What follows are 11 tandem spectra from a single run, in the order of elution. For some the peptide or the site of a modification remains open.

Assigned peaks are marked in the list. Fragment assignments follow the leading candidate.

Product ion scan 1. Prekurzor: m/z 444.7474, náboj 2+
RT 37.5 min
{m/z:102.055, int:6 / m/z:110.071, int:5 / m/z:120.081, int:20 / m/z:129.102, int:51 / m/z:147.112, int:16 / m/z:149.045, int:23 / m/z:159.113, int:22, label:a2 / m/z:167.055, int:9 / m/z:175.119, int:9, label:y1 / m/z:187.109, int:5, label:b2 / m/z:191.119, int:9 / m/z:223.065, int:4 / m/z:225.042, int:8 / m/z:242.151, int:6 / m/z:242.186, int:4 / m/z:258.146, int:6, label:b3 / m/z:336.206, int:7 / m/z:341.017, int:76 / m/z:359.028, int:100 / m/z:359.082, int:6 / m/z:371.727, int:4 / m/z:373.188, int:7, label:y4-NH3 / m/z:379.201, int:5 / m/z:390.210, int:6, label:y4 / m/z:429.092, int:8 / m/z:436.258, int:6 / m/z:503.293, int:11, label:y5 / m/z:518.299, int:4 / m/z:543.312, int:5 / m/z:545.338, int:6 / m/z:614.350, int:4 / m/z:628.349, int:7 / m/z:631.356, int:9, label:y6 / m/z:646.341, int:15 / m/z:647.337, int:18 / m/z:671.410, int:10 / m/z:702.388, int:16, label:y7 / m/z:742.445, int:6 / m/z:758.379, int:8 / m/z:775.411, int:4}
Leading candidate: SVAQLAGSR
Certainty: 99%
Calculated mass: 887.4825 Da
Precursor error: -2.5 ppm
Measured neutral mass: 887.480 Da

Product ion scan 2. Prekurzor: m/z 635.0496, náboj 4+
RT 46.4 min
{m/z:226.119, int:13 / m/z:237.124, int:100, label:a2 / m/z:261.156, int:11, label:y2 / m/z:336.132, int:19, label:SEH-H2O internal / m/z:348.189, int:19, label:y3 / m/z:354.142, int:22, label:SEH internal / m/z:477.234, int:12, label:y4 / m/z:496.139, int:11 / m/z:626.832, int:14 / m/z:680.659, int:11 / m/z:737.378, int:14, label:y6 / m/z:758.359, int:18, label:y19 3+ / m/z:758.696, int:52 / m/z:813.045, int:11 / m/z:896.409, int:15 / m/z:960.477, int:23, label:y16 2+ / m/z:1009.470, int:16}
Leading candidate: TYSEHPEKVNKDNEEFLESNK
Certainty: 90%
Calculated mass: 2536.1718 Da
Precursor error: -1.0 ppm
Measured neutral mass: 2536.169 Da

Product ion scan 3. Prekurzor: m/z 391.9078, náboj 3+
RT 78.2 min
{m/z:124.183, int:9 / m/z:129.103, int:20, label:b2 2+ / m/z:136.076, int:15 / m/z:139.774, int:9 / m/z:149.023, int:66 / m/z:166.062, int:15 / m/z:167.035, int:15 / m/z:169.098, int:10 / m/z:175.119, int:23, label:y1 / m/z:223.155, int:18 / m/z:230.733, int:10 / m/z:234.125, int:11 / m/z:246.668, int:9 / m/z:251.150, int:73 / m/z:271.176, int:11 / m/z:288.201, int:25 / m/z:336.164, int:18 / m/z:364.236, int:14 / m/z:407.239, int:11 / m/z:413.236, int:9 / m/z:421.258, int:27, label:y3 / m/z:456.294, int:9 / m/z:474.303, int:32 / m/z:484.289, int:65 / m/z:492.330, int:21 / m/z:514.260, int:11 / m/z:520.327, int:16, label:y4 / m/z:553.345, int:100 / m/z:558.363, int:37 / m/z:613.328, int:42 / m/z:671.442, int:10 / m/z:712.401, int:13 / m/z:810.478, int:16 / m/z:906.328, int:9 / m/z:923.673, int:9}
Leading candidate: KKVSPGGVFVR
Certainty: 90%
Calculated mass: 1172.7030 Da
Precursor error: -1.2 ppm
Measured neutral mass: 1172.702 Da

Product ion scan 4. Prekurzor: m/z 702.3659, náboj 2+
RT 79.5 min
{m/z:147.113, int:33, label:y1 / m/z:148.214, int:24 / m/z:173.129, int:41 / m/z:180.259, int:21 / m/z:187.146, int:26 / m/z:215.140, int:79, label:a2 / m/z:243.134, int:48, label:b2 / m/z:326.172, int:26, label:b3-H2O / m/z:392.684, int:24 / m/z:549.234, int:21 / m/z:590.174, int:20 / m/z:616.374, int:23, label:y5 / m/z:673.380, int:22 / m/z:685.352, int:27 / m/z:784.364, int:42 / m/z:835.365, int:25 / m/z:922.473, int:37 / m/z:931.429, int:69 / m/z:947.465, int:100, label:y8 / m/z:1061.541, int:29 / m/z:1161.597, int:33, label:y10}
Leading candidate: LETISEDQLDLK
Certainty: 90%
Calculated mass: 1402.7191 Da
Precursor error: -1.3 ppm
Measured neutral mass: 1402.717 Da

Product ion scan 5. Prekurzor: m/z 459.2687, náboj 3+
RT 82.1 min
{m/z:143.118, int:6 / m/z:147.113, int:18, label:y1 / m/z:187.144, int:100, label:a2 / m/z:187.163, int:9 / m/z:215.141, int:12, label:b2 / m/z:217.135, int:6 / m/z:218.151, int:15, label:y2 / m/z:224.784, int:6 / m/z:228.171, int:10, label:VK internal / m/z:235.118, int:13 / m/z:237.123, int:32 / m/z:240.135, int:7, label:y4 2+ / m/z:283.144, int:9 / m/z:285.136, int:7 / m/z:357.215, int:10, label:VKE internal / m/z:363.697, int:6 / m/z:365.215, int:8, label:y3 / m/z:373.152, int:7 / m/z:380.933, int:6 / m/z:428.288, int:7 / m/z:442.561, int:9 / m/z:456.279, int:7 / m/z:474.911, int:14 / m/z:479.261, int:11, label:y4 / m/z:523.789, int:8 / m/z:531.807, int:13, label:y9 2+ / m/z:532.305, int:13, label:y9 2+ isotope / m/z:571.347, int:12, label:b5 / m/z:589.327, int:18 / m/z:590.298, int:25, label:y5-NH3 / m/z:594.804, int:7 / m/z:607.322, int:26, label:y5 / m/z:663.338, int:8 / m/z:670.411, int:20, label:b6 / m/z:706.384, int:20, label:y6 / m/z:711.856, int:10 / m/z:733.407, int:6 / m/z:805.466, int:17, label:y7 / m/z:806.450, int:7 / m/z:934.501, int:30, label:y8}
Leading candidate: TLVKEVVQNFAK
Certainty: 99%
Calculated mass: 1374.7871 Da
Precursor error: -2.1 ppm
Measured neutral mass: 1374.784 Da

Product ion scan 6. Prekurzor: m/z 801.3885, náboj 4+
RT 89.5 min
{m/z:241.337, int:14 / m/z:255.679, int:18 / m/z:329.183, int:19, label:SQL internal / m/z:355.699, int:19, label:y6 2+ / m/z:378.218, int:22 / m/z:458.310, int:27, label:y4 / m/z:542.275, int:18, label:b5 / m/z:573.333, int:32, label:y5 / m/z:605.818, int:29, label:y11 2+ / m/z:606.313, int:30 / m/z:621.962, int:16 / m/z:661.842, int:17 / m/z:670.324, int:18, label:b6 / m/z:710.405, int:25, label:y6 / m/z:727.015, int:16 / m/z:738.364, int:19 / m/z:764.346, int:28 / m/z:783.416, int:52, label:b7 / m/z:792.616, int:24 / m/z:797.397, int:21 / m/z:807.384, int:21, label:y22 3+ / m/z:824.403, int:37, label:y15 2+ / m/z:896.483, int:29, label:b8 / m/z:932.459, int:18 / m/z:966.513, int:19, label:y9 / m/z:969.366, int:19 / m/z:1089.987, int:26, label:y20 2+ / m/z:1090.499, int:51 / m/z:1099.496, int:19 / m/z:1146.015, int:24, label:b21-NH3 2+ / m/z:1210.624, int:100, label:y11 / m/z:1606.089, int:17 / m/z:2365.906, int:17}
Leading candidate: LFGHSQLLQSDDDVGDHQPFANAHDVLAR
Certainty: 90%
Calculated mass: 3201.5228 Da
Precursor error: +0.7 ppm
Measured neutral mass: 3201.525 Da

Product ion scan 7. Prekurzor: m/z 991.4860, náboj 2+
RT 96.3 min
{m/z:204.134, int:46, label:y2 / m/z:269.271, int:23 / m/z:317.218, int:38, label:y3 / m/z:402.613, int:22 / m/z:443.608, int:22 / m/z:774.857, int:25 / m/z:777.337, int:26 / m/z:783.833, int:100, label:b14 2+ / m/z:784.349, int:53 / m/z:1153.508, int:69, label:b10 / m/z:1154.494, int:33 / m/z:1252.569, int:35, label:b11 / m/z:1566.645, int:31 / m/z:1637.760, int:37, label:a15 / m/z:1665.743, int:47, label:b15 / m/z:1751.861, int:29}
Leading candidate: SRSDVTMNFDVENAVLGK
Certainty: 90%
Calculated mass: 1980.9575 Da
Precursor error: -0.0 ppm
Measured neutral mass: 1980.957 Da

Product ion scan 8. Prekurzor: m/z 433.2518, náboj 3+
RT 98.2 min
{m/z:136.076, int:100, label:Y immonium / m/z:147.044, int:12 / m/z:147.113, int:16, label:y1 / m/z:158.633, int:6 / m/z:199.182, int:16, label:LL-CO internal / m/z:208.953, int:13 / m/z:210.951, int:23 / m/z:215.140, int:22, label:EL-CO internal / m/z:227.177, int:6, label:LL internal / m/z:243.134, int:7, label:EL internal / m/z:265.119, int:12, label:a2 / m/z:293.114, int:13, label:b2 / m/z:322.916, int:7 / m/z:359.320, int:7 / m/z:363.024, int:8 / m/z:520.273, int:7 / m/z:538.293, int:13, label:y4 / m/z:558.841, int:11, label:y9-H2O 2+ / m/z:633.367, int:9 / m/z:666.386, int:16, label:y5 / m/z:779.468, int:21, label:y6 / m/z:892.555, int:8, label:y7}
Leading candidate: YELLLKDYLK
Certainty: 99%
Calculated mass: 1296.7329 Da
Precursor error: +0.5 ppm
Measured neutral mass: 1296.734 Da

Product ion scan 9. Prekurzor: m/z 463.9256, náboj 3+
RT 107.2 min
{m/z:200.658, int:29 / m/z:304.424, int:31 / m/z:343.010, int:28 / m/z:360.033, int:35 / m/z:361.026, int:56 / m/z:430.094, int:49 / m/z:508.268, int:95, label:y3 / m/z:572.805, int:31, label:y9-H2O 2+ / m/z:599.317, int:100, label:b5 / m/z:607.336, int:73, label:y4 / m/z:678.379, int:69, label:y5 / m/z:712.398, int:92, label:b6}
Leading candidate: ARELELAVFWR
Certainty: 90%
Calculated mass: 1388.7565 Da
Precursor error: -1.1 ppm
Measured neutral mass: 1388.755 Da

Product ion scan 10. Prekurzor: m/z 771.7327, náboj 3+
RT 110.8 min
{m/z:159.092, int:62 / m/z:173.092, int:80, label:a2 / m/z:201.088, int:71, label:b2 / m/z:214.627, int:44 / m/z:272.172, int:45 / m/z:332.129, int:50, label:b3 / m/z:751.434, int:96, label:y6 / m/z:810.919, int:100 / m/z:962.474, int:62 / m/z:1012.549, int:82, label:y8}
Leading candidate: AEMIIEKNTDGVNFYNILTK
Certainty: 60%
Measured neutral mass: 2312.176 Da

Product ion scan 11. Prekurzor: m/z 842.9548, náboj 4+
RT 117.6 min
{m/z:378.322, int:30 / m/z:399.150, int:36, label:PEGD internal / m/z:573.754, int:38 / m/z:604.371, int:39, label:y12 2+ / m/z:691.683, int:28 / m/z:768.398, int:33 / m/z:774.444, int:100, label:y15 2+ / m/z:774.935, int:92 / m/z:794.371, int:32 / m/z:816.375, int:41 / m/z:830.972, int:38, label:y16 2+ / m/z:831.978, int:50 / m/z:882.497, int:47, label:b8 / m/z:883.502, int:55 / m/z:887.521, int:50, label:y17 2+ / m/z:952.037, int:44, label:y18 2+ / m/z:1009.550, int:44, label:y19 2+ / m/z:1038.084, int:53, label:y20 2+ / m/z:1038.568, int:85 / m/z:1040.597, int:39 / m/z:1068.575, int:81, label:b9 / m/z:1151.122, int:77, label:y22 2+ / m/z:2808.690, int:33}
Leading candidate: LPDRLSVTWPEGDELLPNEVRPAGTPIGALR
Certainty: 90%
Calculated mass: 3367.7888 Da
Precursor error: +0.4 ppm
Measured neutral mass: 3367.790 Da

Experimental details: The sample is from Mus musculus. Enzyme: trypsin. Instrument and fragmentation method: Orbitrap Exploris 480, HCD.